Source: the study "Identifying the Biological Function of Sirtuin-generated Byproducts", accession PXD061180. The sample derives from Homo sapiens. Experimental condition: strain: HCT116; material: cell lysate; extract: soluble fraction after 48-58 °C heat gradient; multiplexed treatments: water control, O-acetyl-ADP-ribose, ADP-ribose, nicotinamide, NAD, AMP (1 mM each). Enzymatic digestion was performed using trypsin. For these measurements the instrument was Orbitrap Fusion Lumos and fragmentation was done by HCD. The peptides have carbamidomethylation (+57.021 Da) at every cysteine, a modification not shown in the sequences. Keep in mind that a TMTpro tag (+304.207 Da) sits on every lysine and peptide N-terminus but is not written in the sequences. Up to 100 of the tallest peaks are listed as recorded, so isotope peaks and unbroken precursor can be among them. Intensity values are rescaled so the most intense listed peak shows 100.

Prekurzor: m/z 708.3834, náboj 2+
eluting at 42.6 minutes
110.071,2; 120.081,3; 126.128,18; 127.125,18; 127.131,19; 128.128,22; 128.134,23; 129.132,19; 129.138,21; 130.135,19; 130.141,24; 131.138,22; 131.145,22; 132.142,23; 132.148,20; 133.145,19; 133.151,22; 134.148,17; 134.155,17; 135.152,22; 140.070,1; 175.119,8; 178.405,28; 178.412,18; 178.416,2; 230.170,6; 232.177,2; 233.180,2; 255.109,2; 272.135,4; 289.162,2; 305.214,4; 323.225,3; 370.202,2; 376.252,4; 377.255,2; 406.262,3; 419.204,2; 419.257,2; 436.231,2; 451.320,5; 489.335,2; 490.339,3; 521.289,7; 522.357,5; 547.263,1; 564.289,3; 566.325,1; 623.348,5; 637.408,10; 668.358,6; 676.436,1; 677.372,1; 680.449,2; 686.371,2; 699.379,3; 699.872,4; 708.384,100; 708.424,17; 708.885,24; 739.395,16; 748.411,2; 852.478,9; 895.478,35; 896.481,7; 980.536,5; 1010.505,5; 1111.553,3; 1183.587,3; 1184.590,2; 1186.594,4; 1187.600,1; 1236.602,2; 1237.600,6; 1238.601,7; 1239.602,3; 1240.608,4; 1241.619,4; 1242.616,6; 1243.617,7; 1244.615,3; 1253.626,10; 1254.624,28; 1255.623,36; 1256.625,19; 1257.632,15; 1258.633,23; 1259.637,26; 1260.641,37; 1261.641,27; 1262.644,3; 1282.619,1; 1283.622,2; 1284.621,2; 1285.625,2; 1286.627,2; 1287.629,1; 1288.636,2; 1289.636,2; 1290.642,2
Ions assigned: y1 at 175.119, y2 at 289.162, y3 at 436.231, y4 at 564.289, y5 at 677.372, y6 at 748.411, y7 at 895.478, y8 at 1010.505, b1 at 406.262, b2 at 521.289, b3 at 668.358, b4 at 739.395, b5 at 852.478, b6 at 980.536, y2-NH3 at 272.135, y3-NH3 at 419.204, y4-NH3 at 547.263, parent-H2O^2+ at 699.379, parent-NH3^2+ at 699.872, parent^2+ at 708.384, imm F at 120.081, whole tag at 305.214, reporter ion at 126.128, reporter ion at 127.125, reporter ion at 127.131, reporter ion at 128.128, reporter ion at 128.134, reporter ion at 129.132, reporter ion at 129.138, reporter ion at 130.135, reporter ion at 130.141, reporter ion at 131.138, reporter ion at 131.145, reporter ion at 132.142, reporter ion at 132.148, reporter ion at 133.145, reporter ion at 133.151, reporter ion at 134.148, reporter ion at 134.155, reporter ion at 135.152, parent^2+ isotope at 708.885, y7 isotope at 896.481
Possible sequences: {"TDFAIQFNR": "99%"}
Calculated monoisotopic mass: 1414.7530 Da
Matched intensity: 60%
Bonds covered: 8 of 8
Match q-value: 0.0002
Taxon: Homo sapiens
Neutral mass: 1414.752 Da
Specificity: one end was not made by the enzyme
Stretches of unproven order: none